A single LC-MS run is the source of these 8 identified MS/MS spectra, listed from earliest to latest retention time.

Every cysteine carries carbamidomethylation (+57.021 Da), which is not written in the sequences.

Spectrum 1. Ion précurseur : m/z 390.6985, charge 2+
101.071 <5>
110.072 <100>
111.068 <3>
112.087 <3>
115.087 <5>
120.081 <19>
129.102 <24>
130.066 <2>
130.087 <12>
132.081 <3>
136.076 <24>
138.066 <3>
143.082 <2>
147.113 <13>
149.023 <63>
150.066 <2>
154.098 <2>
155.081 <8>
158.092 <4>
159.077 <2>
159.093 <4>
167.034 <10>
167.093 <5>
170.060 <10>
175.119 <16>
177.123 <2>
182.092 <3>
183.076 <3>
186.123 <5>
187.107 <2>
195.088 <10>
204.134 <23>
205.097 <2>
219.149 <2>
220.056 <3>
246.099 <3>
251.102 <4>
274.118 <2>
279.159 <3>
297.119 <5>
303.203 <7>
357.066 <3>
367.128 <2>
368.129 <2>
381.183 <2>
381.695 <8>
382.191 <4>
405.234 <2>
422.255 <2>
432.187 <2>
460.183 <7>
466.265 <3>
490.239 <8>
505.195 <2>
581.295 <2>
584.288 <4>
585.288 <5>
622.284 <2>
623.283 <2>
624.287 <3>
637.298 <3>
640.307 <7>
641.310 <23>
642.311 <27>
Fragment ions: 147.113 [y(1) +K], 204.134 [y(2) +G], 303.203 [y(3) +V], 466.265 [y(4) +Y], 581.295 [y(5) +D], 129.102 [y(1)-H2O], 130.087 [y(1)-NH3], 186.123 [y(2)-H2O], 187.107 [y(2)-NH3], 182.092 [b(2)-H2O], 183.076 [b(2)-NH3], 297.119 [b(3)-H2O], 460.183 [b(4)-H2O], 101.071 [a(1)], 381.695 [parent-H2O++], 136.076 [Y immonium]
Assignment: QADYVGK
Posterior probability: 99%
Next best: nothing close

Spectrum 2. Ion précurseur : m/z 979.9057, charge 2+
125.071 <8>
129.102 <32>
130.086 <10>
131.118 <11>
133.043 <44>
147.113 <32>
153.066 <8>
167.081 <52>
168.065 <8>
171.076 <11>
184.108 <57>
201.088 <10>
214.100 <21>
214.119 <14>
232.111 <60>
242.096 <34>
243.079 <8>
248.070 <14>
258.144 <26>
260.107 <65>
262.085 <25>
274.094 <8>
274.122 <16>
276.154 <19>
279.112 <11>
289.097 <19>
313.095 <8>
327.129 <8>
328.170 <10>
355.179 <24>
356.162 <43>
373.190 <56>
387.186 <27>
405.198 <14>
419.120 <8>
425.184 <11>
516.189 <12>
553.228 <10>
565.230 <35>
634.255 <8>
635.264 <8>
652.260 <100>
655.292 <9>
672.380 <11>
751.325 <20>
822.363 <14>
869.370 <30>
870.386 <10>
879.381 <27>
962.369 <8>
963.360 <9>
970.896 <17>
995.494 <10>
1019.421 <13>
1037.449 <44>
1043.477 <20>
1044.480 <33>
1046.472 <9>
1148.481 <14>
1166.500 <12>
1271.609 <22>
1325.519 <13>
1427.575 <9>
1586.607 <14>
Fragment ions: 147.113 [y(1) +K], 276.154 [y(2) +E], 405.198 [y(3) +E], 565.230 [y(4) +C], 652.260 [y(5) +S], 751.325 [y(6) +V], 822.363 [y(7) +A], 879.381 [y(8) +G], 1037.449 [y(10) +GT], 1586.607 [y(14)], 260.107 [b(2) +QM], 373.190 [b(3) +L], 129.102 [y(1)-H2O], 130.086 [y(1)-NH3], 258.144 [y(2)-H2O], 387.186 [y(3)-H2O], 634.255 [y(5)-H2O], 1148.481 [y(11)-NH3], 242.096 [b(2)-H2O], 243.079 [b(2)-NH3], 355.179 [b(3)-H2O], 356.162 [b(3)-NH3], 516.189 [b(4)-NH3], 232.111 [a(2)], 970.896 [parent-H2O++], 248.070 [int(SC)], 262.085 [int(CT)], 274.122 [int(LC)], 289.097 [int(CQ)], 419.120 [int(CEE)], 133.043 [C(cam) immonium]
Assignment: QMLCTCQGTGAVSCEEK
Posterior probability: 99%
Next best: nothing close

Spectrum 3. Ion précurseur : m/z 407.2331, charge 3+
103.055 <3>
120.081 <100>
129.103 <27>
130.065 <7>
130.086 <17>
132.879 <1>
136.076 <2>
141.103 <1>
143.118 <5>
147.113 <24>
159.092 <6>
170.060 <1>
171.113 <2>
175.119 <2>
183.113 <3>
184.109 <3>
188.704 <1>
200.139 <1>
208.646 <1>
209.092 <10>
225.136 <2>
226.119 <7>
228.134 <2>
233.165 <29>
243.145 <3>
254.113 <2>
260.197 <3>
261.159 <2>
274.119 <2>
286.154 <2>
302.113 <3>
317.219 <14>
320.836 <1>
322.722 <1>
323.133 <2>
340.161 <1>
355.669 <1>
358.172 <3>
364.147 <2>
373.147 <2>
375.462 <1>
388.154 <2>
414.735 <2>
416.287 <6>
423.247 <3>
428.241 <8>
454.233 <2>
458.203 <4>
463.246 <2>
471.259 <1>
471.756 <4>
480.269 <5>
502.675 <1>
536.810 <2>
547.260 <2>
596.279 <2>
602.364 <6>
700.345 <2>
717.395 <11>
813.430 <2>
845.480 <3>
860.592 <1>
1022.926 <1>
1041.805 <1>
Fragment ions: 147.113 [y(1) +K], 260.197 [y(2) +I], 317.219 [y(3) +G], 416.287 [y(4) +V], 208.646 [y(4)++], 602.364 [y(5) +W], 717.395 [y(6) +D], 845.480 [y(7) +K], 423.247 [y(7)++], 480.269 [y(8)++ +N], 536.810 [y(9)++ +I], 261.159 [b(2) +FI], 129.103 [y(1)-H2O], 130.086 [y(1)-NH3], 414.735 [y(7)-NH3++], 471.259 [y(8)-H2O++], 471.756 [y(8)-NH3++], 243.145 [b(2)-H2O], 358.172 [b(3)-NH3], 233.165 [a(2)], 143.118 [int(GI-CO)], 171.113 [int(GI)], 200.139 [int(IN-CO)], 228.134 [int(IN)], 274.119 [int(DW-CO)], 286.154 [int(WV)], 302.113 [int(DW)], 458.203 [int(DWVG)], 120.081 [F immonium], 159.092 [W immonium]
Assignment: FINKDWVGIK
Posterior probability: 99%
Next best: nothing close

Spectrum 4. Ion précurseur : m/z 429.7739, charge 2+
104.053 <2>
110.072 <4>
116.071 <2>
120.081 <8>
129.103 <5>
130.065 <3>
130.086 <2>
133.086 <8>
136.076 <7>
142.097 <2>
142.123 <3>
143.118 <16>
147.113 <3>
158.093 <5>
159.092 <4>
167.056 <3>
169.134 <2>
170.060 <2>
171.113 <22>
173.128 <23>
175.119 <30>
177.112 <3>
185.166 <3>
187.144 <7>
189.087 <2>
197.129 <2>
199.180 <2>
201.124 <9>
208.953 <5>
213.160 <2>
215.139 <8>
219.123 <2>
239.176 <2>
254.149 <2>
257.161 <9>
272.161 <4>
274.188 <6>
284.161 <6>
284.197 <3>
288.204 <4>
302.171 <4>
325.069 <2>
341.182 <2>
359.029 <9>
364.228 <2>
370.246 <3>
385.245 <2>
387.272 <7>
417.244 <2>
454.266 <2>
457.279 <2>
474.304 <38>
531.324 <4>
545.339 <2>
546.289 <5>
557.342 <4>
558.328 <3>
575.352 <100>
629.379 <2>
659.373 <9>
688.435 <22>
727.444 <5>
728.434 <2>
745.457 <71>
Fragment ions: 175.119 [y(1) +R], 274.188 [y(2) +V], 387.272 [y(3) +L], 474.304 [y(4) +S], 575.352 [y(5) +T], 688.435 [y(6) +I], 745.457 [y(7) +G], 171.113 [b(2) +LG], 284.197 [b(3) +I], 385.245 [b(4) +T], 158.093 [y(1)-NH3], 257.161 [y(2)-NH3], 370.246 [y(3)-NH3], 457.279 [y(4)-NH3], 557.342 [y(5)-H2O], 558.328 [y(5)-NH3], 727.444 [y(7)-H2O], 728.434 [y(7)-NH3], 364.228 [y(7)-H2O++], 454.266 [b(5)-H2O], 143.118 [a(2)], 173.128 [int(SL-CO)], 185.166 [int(LV-CO)], 187.144 [int(IT-CO)], 189.087 [int(TS)], 197.129 [int(IT-H2O)], 201.124 [int(SL)], 213.160 [int(LV)], 215.139 [int(IT)], 254.149 [int(GIT-H2O)], 272.161 [int(GIT)], 284.161 [int(ITS-H2O)], 302.171 [int(ITS)]
Assignment: LGITSLVR
Posterior probability: 99%
Next best: nothing close

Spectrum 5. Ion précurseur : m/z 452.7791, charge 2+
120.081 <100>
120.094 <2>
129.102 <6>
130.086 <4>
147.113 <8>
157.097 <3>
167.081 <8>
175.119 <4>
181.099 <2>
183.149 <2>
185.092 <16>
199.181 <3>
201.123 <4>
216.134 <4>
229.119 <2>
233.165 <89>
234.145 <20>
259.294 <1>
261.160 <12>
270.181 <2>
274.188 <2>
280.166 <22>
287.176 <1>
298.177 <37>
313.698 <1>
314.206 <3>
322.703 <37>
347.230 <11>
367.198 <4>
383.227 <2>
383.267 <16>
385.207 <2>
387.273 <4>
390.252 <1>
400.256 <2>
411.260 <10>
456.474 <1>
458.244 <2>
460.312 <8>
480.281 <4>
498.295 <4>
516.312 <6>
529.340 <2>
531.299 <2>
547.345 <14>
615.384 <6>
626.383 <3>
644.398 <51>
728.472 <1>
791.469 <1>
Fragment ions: 147.113 [y(1) +K], 234.145 [y(2) +S], 347.230 [y(3) +I], 460.312 [y(4) +L], 547.345 [y(5) +S], 644.398 [y(6) +P], 322.703 [y(6)++], 791.469 [y(7) +F], 261.160 [b(2) +LF], 129.102 [y(1)-H2O], 130.086 [y(1)-NH3], 216.134 [y(2)-H2O], 529.340 [y(5)-H2O], 626.383 [y(6)-H2O], 313.698 [y(6)-H2O++], 233.165 [a(2)], 157.097 [int(PS-CO)], 167.081 [int(PS-H2O)], 185.092 [int(PS)], 201.123 [int(SL)], 280.166 [int(PSL-H2O)], 298.177 [int(PSL)], 314.206 [int(SLI)], 411.260 [int(PSLI)], 498.295 [int(PSLIS)], 120.081 [F immonium]
Assignment: LFPSLISK
Posterior probability: 99%
Next best: nothing close

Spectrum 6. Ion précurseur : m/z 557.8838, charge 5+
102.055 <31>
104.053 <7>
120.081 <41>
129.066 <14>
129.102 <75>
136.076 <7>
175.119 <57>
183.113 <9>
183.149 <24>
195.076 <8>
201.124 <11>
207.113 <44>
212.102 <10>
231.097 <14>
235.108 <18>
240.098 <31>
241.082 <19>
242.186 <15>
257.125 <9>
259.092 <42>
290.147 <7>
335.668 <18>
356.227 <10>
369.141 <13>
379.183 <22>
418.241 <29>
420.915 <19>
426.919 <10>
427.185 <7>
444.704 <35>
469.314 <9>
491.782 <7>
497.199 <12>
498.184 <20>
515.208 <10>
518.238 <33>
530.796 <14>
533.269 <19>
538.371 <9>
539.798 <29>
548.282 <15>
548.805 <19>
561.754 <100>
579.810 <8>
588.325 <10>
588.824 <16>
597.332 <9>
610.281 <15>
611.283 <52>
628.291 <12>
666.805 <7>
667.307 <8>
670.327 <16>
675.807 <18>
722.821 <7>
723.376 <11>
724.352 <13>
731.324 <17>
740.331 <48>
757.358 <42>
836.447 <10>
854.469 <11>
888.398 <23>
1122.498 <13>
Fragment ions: 175.119 [y(1) +R], 290.147 [y(2) +D], 418.241 [y(3) +K], 533.269 [y(4) +D], 670.327 [y(5) +H], 335.668 [y(5)++], 757.358 [y(6) +S], 379.183 [y(6)++], 888.398 [y(7) +M], 444.704 [y(7)++], 518.238 [y(8)++ +F], 1122.498 [y(9) +S], 561.754 [y(9)++], 611.283 [y(10)++ +V], 675.807 [y(11)++ +E], 740.331 [y(12)++ +E], 257.125 [b(2) +QQ], 515.208 [b(4) +EE], 628.291 [b(5) +L], 854.469 [b(7) +LL], 491.782 [b(8)++ +K], 548.805 [b(9)++ +N], 597.332 [b(10)++ +P], 666.805 [y(11)-H2O++], 731.324 [y(12)-H2O++], 240.098 [b(2)-NH3], 369.141 [b(3)-NH3], 497.199 [b(4)-H2O], 498.184 [b(4)-NH3], 610.281 [b(5)-H2O], 723.376 [b(6)-H2O], 724.352 [b(6)-NH3], 836.447 [b(7)-H2O], 539.798 [b(9)-H2O++], 588.325 [b(10)-H2O++], 588.824 [b(10)-NH3++], 207.113 [int(SF-CO)], 212.102 [int(NP)], 231.097 [int(EE-CO)], 235.108 [int(SF)], 241.082 [int(EE-H2O)], 242.186 [int(LK)], 259.092 [int(EE)], 356.227 [int(LKN)], 469.314 [int(LLKN)], 102.055 [E immonium], 104.053 [M immonium], 120.081 [F immonium], 667.307 [y(11)-H2O++ isotope]
Assignment: QQEELLLKNPIEEVSFMSHDKDR
Posterior probability: 99%
Next best: nothing close

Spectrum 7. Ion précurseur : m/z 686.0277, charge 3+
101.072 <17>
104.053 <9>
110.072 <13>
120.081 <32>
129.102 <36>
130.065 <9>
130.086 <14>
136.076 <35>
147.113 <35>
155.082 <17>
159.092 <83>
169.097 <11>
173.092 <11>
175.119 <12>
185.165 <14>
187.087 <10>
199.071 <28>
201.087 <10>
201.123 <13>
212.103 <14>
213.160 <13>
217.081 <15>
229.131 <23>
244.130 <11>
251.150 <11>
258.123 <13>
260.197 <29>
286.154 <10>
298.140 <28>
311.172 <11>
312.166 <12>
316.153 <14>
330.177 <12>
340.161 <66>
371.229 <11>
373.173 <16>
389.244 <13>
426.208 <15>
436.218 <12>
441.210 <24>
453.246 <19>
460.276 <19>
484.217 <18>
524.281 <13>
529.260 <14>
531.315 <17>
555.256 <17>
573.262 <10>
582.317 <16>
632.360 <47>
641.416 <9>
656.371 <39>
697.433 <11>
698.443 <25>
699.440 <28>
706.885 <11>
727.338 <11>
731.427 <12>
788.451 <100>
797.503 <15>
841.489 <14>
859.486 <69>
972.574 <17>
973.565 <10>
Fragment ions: 147.113 [y(1) +K], 260.197 [y(2) +I], 389.244 [y(3) +E], 460.276 [y(4) +A], 531.315 [y(5) +A], 632.360 [y(6) +T], 731.427 [y(7) +V], 788.451 [y(8) +G], 859.486 [y(9) +A], 972.574 [y(10) +L], 656.371 [y(14)++], 706.885 [y(15)++ +T], 217.081 [b(2) +ES], 316.153 [b(3) +V], 573.262 [b(5) +WA], 129.102 [y(1)-H2O], 130.086 [y(1)-NH3], 371.229 [y(3)-H2O], 841.489 [y(9)-H2O], 199.071 [b(2)-H2O], 298.140 [b(3)-H2O], 484.217 [b(4)-H2O], 555.256 [b(5)-H2O], 727.338 [b(7)-H2O], 155.082 [int(PG)], 173.092 [int(AT)], 201.087 [int(AE)], 201.123 [int(VT)], 212.103 [int(PGG)], 244.130 [int(AAT)], 258.123 [int(WA)], 286.154 [int(VW)], 340.161 [int(PGGQ)], 373.173 [int(TAAE)], 453.246 [int(PGGQL)], 524.281 [int(PGGQLA)], 101.072 [Q immonium], 159.092 [W immonium]
Assignment: ESVWAATPGGQLAGVTAAEIK
Posterior probability: 99%
Next best: nothing close

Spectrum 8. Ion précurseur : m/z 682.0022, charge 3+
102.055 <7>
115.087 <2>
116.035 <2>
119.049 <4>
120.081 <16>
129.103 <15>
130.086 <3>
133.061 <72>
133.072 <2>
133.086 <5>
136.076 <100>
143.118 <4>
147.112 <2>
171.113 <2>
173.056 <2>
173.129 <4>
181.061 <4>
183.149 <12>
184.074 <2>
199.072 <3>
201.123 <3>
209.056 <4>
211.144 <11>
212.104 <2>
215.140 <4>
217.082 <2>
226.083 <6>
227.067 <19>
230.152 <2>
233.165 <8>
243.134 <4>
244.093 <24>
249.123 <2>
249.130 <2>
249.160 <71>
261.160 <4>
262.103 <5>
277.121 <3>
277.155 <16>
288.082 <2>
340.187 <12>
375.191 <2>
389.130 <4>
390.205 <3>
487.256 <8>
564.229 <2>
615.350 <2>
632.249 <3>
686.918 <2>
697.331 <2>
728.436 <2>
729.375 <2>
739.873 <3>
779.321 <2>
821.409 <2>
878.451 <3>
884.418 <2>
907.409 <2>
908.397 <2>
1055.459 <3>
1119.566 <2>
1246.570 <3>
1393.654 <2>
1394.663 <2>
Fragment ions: 133.061 [y(1) +N], 262.103 [y(2) +E], 375.191 [y(3) +L], 884.418 [y(15)++], 277.155 [b(2) +YL], 564.229 [b(5) +GDD], 908.397 [b(8) +TKD], 1055.459 [b(9) +F], 116.035 [y(1)-NH3], 244.093 [y(2)-H2O], 1119.566 [y(9)-NH3], 249.160 [a(2)], 143.118 [int(LG-CO)], 171.113 [int(LG)], 173.056 [int(GD)], 183.149 [int(PL-CO)], 199.072 [int(DT-H2O)], 211.144 [int(PL)], 215.140 [int(LE-CO)], 217.082 [int(DT)], 230.152 [int(TK)], 233.165 [int(FL-CO)], 243.134 [int(LE)], 261.160 [int(FL)], 288.082 [int(GDD)], 340.187 [int(PLE)], 389.130 [int(GDDT)], 390.205 [int(LEF)], 487.256 [int(PLEF)], 102.055 [E immonium], 120.081 [F immonium], 136.076 [Y immonium]
Assignment: YLGDDTKDFKPLEFLEN
Posterior probability: 90%
Next best: nothing close

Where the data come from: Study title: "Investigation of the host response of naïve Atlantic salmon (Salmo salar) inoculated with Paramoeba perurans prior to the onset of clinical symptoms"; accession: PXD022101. Derived from Salmo salar. Sample details: material: blood serum. Proteolysis was carried out with trypsin. Setup: Q Exactive, HCD.